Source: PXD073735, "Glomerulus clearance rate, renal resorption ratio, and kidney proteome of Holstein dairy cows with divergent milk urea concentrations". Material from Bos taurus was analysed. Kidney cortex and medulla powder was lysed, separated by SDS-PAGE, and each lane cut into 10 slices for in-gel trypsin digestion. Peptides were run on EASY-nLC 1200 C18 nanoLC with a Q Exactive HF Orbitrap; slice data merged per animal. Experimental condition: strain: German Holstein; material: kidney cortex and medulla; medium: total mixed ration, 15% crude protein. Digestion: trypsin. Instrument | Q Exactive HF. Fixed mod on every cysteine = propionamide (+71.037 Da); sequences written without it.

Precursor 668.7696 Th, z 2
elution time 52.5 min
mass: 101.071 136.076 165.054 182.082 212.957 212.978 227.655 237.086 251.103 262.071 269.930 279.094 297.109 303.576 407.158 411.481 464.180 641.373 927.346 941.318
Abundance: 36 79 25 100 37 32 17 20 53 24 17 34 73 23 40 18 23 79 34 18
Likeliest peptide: DYQYGDQGIDY
Chance of being right: 99%
Other candidates: nothing close
Modifications: none
Theoretical neutral mass: 1335.5255 Da
Error: -0.7 ppm
Explained intensity: 60%
Annotated peaks:
ion	m/z
Q immonium	101.071
Y immonium	136.076
y1	182.082
a2	251.103
b2	279.094
y2	297.109
b3	407.158
int(QYGD)	464.180
b8	927.346